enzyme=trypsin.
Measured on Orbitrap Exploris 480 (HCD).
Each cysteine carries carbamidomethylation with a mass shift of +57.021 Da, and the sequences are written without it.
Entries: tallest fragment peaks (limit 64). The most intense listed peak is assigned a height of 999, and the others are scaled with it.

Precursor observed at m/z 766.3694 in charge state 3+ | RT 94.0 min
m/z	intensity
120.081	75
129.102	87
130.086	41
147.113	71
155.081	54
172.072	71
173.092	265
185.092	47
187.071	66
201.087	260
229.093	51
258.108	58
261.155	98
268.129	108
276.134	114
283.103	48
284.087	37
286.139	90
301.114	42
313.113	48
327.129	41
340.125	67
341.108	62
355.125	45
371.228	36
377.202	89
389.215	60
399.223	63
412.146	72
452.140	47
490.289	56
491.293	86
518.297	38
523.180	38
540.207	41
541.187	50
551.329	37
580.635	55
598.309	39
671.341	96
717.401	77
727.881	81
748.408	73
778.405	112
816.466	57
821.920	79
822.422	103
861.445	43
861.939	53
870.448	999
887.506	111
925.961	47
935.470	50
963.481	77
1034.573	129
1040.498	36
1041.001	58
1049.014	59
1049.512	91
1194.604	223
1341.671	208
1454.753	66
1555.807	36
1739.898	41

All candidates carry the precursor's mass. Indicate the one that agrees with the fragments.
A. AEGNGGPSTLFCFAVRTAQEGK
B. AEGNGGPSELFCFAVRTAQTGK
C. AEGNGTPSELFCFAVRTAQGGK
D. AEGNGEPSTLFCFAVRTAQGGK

It's D: AEGNGEPSTLFCFAVRTAQGGK. Matched b and y ions stand at 5 for A, 5 for B, 16 for C and 21 for D.

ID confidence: very strong
What each peak is: 120.081 -> Imm-F; 129.102 -> y1-H2O; 130.086 -> y1-NH3; 147.113 -> y1; 172.072 -> int. GN; 173.092 -> a2; 185.092 -> int. PS; 187.071 -> int. EG; 201.087 -> b2; 229.093 -> int. GNG; 258.108 -> b3; 261.155 -> y3; 268.129 -> int. PST-H2O; 283.103 -> int. EGN-H2O; 286.139 -> int. PST; 301.114 -> int. EGN; 355.125 -> b4-NH3; 389.215 -> y4; 399.223 -> int. PSTL; 412.146 -> b5-NH3; 540.207 -> b6-H2O; 541.187 -> b6-NH3; 671.341 -> y12²⁺; 717.401 -> y7; 727.881 -> y13²⁺; 778.405 -> y14²⁺; 816.466 -> y8; 821.920 -> y15²⁺; 822.422 -> y15²⁺ M+1; 861.445 -> y16-H2O²⁺; 861.939 -> y16-NH3²⁺; 870.448 -> y16²⁺; 887.506 -> y9; 925.961 -> y17-H2O²⁺; 963.481 -> y18²⁺; 1034.573 -> y10; 1040.498 -> y20-NH3²⁺; 1041.001 -> y20-NH3²⁺ M+1; 1049.014 -> y20²⁺; 1049.512 -> y20²⁺ M+1; 1194.604 -> y11; 1341.671 -> y12; 1454.753 -> y13; 1555.807 -> y14; 1739.898 -> y16